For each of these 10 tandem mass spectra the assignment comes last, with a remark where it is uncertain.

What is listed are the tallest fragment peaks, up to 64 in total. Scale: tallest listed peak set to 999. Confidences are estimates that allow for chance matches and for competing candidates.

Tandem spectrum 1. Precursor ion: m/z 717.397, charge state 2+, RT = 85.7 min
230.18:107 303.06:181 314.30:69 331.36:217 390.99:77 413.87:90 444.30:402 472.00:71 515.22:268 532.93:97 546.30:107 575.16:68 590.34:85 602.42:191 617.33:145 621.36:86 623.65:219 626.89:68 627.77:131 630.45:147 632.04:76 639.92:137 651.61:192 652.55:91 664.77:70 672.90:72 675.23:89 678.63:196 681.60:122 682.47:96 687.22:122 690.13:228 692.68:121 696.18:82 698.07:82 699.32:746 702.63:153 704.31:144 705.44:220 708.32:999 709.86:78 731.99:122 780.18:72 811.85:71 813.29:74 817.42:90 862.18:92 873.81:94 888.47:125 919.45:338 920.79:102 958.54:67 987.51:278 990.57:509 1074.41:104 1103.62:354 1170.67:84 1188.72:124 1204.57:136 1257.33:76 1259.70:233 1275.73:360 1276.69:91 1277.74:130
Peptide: (tmt)-TLASSQAVSNAR (0.99)
Formula: C56[13C]4H105N18[15N]O21; Backbone bonds with an ion: 9 of 11
Peak labels: b1 at 331.36, b2 at 444.30, b3 at 515.22, y5 at 546.30, b4 at 602.42, y6 at 617.33, parent-H2O++ at 708.32, b6 at 817.42, b7 at 888.47, y9 at 919.45, b8 at 987.51, y10 at 990.57, y11 at 1103.62, b10-H2O at 1170.67, b10 at 1188.72, b11 at 1259.70

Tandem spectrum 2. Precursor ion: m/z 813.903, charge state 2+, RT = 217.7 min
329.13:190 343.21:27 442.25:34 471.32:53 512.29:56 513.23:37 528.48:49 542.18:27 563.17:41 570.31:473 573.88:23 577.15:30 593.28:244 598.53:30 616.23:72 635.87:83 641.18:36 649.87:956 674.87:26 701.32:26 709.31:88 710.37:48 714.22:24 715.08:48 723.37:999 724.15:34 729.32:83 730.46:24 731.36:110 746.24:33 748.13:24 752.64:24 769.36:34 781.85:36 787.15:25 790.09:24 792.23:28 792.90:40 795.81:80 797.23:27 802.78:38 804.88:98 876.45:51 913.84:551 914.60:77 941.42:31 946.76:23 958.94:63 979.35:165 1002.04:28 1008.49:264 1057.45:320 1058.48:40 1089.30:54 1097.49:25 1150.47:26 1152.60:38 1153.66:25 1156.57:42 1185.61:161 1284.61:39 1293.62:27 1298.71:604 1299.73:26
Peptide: (tmt)-IQVPNC(cam)DEIFY (0.99)
Formula: C71[13C]4H112N15[15N]O22S; Backbone bonds with an ion: 6 of 10; Protein's organism: Rattus norvegicus
Peak labels: y2 at 329.13, b1 at 343.21, y3 at 442.25, b2 at 471.32, b3 at 570.31, parent-H2O++ at 804.88, b6 at 941.42, y8 at 1057.45, y8 M+1 at 1058.48, y9 at 1156.57, b8 at 1185.61, y10 at 1284.61, b9 at 1298.71, b9 M+1 at 1299.73

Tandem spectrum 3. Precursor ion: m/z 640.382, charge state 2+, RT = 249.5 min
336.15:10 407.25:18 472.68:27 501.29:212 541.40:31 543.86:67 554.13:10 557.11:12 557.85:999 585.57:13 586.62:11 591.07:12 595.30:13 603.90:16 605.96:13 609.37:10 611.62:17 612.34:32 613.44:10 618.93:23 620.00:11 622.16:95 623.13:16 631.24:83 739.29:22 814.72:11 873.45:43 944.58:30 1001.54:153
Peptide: (tmt)-VLVAGGFAGIF (0.99)
Formula: C60[13C]4H99N12[15N]O14; Backbone bonds with an ion: 5 of 10; Protein's organism: Rattus norvegicus
Peak labels: b3 at 541.40, b4 at 612.34, b4 M+1 at 613.44, parent-H2O++ at 631.24, y8 at 739.29, b7 at 873.45, b8 at 944.58, b9 at 1001.54

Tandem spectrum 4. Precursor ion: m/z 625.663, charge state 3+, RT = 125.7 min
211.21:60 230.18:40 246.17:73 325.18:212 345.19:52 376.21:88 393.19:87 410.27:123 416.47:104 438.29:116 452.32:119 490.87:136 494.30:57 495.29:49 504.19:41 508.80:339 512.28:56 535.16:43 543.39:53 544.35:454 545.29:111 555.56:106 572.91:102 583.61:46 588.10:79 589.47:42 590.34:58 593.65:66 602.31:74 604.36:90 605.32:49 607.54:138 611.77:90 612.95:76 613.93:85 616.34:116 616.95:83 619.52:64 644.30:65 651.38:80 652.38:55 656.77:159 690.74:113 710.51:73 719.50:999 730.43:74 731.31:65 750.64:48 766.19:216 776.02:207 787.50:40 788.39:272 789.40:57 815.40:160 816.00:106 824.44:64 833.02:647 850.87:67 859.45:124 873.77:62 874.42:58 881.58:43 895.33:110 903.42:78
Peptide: (tmt)-DSGTGGGAAIAGSVEAVAR (0.90)
Formula: C74[13C]4H132N23[15N]O29; Backbone bonds with an ion: 8 of 18; Protein's organism: Rattus norvegicus
Peak labels: y2 at 246.17, b9++ at 452.32, b10++ at 508.80, b11++ at 544.35, b12++ at 572.91, b4 at 590.34, b13-H2O++ at 607.54, b13++ at 616.34, y6 at 644.30, b15++ at 730.43, y18++ or b16++ at 766.19, y8 at 788.39, y8 M+1 at 789.40, b17++ at 815.40, y9 at 859.45, b9 at 903.42

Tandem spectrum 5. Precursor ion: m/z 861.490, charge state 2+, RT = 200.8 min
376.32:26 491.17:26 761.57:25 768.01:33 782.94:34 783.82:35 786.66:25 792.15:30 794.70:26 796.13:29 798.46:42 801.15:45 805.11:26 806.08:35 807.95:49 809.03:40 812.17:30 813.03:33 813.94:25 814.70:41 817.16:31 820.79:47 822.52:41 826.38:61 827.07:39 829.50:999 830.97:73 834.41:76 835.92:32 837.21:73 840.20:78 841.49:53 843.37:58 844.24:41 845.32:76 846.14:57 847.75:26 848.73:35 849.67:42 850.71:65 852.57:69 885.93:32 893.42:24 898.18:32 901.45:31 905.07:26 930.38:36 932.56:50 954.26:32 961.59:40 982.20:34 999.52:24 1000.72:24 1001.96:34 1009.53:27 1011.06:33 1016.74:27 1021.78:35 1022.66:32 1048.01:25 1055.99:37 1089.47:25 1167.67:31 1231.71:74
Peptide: (tmt)-NFPLLM(ox)QAWK(tmt) (0.35)
Peak labels: y1 at 376.32, y4 at 761.57, b6 at 961.59, y8 at 1231.71

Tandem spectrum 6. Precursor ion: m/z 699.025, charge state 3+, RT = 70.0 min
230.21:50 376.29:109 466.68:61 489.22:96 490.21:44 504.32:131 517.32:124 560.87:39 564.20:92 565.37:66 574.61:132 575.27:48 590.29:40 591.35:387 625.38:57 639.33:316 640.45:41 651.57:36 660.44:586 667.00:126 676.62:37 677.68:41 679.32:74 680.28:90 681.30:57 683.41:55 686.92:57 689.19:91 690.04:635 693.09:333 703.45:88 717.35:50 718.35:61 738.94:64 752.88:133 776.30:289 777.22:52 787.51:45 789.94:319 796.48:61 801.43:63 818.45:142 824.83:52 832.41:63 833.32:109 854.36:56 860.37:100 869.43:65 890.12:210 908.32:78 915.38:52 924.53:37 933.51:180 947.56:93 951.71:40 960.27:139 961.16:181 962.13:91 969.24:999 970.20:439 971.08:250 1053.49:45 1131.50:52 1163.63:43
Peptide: (tmt)-SAEGSDRSEEQVSGAK(tmt) (0.99)
Formula: C79[13C]8H145N23[15N]2O34; Backbone bonds with an ion: 12 of 15; Protein's organism: Rattus norvegicus
Peak labels: y1 at 376.29, b7++ at 466.68, a3 at 489.22, y3 at 504.32, b3 at 517.32, b9++ at 574.61, y4 at 591.35, b10++ at 639.33, y10++ at 660.44, parent-H2O+++ at 693.09, b11++ at 703.45, b6 at 776.30, b6 M+1 at 777.22, y13++ at 789.94, b13++ at 796.48, y6-NH3 at 801.43, y6 at 818.45, b14++ at 824.83, y14++ at 854.36, b15++ at 860.37, y15++ at 890.12, b7-NH3 at 915.38, y7 at 947.56, b9-NH3 at 1131.50, y9 at 1163.63

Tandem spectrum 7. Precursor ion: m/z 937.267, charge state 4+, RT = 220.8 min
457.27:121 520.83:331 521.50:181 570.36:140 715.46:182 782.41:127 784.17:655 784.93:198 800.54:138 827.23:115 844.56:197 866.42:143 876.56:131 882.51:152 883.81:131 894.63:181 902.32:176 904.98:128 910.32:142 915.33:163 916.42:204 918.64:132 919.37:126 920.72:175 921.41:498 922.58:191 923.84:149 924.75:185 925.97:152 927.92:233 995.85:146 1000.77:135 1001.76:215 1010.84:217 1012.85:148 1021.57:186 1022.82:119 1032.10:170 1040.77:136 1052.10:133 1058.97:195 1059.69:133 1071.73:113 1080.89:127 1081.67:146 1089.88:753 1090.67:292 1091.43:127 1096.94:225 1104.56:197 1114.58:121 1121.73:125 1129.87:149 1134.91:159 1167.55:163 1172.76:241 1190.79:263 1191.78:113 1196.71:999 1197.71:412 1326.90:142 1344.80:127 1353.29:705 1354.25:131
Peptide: (tmt)-NLILK(tmt)PGGSLDGMDMLQNFLQREPNQK(tmt) via the M+2 peak (0.50); else (tmt)-NLILK(tmt)PGGSLDGMDMLQN(deam)FLQREPNQK(tmt) via the M+1 peak (0.15); else (tmt)-NLILK(tmt)PGGSLDGMDMLQNFLQ(deam)REPNQK(tmt) via the M+1 peak (0.05)
Peak labels under the best match: b2 at 457.27, b5++ at 520.83, b3 at 570.36, y4 at 715.46, b11++ at 784.17, y5 at 844.56, y14++ at 995.85, b5 at 1040.77, y16++ at 1089.88, b17++ at 1121.73

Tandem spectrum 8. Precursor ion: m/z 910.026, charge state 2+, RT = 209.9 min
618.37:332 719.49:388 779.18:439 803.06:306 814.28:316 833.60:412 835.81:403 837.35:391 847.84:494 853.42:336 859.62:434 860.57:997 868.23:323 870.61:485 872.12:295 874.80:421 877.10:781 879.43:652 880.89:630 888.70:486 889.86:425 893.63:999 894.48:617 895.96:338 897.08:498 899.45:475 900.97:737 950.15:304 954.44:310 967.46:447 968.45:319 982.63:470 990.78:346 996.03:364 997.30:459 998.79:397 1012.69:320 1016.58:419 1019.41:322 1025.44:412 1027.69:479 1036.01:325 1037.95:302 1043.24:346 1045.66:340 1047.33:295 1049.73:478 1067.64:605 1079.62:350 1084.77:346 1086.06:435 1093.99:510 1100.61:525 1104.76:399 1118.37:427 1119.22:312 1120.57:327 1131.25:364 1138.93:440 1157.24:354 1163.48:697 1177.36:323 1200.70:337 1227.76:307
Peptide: no peptide assigned

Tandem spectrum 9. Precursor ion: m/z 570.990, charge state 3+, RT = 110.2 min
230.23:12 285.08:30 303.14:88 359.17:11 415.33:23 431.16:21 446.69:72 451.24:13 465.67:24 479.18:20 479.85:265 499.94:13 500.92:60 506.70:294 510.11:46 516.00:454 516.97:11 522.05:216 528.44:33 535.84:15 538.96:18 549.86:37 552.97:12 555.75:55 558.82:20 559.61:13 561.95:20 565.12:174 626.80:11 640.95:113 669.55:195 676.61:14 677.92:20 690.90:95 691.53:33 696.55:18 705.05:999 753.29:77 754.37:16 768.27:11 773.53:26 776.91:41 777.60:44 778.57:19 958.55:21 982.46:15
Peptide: (tmt)-ELK(tmt)EPPQGAHF (0.99)
Formula: C73[13C]8H125N17[15N]2O21; Backbone bonds with an ion: 7 of 10; Protein's organism: Rattus norvegicus
Peak labels: y2-H2O at 285.08, y2 at 303.14, b3++ at 415.33, y4 at 431.16, b4++ at 479.85, b10+++ at 516.00, b5++ at 528.44, parent-H2O+++ at 565.12, b7++ at 640.95, b8++ at 669.55, b9++ at 705.05, y7 at 753.29, y7 M+1 at 754.37, b10++ at 773.53, b4 at 958.55

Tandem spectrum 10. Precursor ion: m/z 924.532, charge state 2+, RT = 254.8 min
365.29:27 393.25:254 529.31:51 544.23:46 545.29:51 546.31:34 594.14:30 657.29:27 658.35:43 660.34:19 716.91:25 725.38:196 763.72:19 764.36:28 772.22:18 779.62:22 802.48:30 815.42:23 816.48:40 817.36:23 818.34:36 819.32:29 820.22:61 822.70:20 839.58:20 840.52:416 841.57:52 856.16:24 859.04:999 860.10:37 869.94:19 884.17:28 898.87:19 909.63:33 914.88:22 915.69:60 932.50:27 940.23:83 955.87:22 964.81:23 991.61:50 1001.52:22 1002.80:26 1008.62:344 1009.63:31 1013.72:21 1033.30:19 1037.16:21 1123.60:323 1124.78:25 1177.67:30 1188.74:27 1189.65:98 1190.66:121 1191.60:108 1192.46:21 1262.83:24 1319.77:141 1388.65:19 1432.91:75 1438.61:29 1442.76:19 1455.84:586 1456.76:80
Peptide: (tmt)-YPPGPVPWPVLGNLL (0.85)
Formula: C89[13C]4H139N18[15N]O20; Backbone bonds with an ion: 5 of 14
Peak labels: a1 at 365.29, b1 at 393.25, y5 at 529.31, y7 at 725.38, b6 at 840.52, b6 M+1 at 841.57, a7 at 909.63, parent-H2O++ at 915.69, y9-NH3 at 991.61, y9 at 1008.62, y9 M+1 at 1009.63, b8 at 1123.60, b8 M+1 at 1124.78, b10 at 1319.77, b11 at 1432.91, y14 at 1455.84, y14 M+1 at 1456.76

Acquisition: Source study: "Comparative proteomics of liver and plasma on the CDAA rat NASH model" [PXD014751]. Sampled organism(s): Rattus norvegicus. Rats were fed a choline-deficient L-amino acid-defined (CDAA) diet with cholesterol to induce NASH or a choline-supplemented (CSAA) control diet, and liver and plasma were profiled by TMT proteomics at 12 weeks to find fibrosis-predictive plasma biomarkers. Healthy and diseased animals were distributed equally across TMT plexes, and the results were integrated with liver RNA-Seq and histology. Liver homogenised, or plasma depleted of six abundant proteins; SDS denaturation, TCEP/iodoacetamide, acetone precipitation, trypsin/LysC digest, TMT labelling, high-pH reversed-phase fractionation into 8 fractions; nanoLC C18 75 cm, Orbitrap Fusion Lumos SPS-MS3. The sample: strain: Han Wistar (RjHan:WI); time: 12 weeks on diet; diet: CDAA and CSAA animals mixed in one TMT plex. For digestion, trypsin was used. Fragment spectra were generated by CID and measured on Orbitrap Fusion Lumos. Fragments were measured at unit resolution, so match them within 0.5 m/z.